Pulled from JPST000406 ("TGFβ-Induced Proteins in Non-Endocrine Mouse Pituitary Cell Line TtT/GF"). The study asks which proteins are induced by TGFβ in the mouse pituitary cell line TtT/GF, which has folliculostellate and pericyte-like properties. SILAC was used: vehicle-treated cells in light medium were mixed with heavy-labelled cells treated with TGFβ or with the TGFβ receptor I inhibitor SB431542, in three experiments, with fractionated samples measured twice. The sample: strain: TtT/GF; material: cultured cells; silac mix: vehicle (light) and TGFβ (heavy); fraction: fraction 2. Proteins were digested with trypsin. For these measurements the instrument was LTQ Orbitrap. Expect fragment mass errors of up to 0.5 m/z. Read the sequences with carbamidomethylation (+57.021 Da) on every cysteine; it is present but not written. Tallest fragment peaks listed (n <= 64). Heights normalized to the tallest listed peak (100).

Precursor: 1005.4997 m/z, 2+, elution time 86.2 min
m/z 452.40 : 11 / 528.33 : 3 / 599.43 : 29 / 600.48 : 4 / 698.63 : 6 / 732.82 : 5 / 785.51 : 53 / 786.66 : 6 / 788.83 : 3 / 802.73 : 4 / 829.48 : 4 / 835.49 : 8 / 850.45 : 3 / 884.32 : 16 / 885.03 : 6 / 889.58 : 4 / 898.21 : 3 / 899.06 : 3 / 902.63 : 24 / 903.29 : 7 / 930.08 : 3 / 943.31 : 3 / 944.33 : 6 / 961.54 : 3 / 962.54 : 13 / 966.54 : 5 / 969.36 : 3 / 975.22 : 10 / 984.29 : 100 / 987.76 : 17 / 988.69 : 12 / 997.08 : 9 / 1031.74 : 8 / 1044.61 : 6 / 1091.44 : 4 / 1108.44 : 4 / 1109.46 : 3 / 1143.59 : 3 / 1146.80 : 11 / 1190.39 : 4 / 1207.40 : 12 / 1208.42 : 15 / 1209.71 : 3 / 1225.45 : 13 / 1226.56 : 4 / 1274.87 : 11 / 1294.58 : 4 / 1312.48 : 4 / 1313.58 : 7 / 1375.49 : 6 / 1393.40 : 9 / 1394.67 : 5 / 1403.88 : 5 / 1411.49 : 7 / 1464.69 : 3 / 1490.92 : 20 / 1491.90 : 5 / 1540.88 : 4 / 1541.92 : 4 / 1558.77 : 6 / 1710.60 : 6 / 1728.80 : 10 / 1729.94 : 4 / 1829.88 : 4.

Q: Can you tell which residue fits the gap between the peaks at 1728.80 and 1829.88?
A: The residue matching the gap of 101.08 is threonine (T), residue mass 101.05.

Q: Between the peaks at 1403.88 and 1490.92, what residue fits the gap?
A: The difference is 87.04, which corresponds to serine (S), residue mass 87.03.

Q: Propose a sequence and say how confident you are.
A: ENYLSEQDFVSVFGITR(+6.02) (0.99)

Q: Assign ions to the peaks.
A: y4 at 452.40, y5 at 599.43, y6 at 698.63, y7 at 785.51, y9 at 1031.74, y10 at 1146.80, y11 at 1274.87, y12 at 1403.88, y13 at 1490.92, y14^2+ at 802.73, b10 at 1225.45, b11 at 1312.48, b13 at 1558.77, b15 at 1728.80, b16 at 1829.88, b8-18 at 961.54, b8-17 at 962.54, b9-18 at 1108.44, b10-18 at 1207.40, b10-17 at 1208.42, b11-18 at 1294.58, b12-17 at 1394.67, b13-18 at 1540.88, y15^2+ or y8 at 884.32, y5 isotope at 600.48, y7 isotope at 786.66, b10 isotope at 1226.56, y13 isotope at 1491.90, b13-18 isotope at 1541.92, b15 isotope at 1729.94

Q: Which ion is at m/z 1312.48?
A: Peak m/z 1312.48 -> b11: the first 11 residues (ENYLSEQDFVS), charge 1+.

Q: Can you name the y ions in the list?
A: y4, y5, y6, y7, y9, y10, y11, y12, y13 and y14.

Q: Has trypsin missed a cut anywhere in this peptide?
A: No site was missed.

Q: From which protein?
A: Advillin (Avil, O88398), residues 782 to 798.